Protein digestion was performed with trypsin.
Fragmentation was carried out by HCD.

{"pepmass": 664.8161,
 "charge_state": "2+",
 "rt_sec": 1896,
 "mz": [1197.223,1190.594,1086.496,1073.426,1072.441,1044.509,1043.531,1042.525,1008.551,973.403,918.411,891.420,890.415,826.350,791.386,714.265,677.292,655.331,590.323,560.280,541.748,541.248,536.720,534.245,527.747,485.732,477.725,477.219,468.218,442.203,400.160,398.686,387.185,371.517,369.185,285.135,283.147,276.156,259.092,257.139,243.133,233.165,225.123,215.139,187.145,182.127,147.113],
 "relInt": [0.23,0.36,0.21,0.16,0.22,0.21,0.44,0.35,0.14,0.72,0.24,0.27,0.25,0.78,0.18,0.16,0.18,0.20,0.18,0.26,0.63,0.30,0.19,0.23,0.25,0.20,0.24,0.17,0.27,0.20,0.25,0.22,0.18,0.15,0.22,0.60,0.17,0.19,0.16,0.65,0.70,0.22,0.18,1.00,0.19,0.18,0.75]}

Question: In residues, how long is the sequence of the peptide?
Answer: Peptide length = 10 residues.

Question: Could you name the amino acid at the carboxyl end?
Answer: K, lysine.

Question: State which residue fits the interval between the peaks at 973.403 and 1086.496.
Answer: Between the peaks lies a gap of 113.093, matching leucine or isoleucine (L/I), for which the residue mass is 113.084.

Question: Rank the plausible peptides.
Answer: ELIFYEEEEK
Chance of being right: 0.99

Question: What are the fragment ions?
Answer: 147.113: y1, 215.139: a2, 225.123: b2-H2O, 243.133: b2, 276.156: y2, 387.185: y3-H2O, 534.245: y4, 826.350: y6, 973.403: y7, 1086.496: y8

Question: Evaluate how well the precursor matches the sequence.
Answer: A theoretical m/z of 664.8165 puts the error at -0.5 ppm.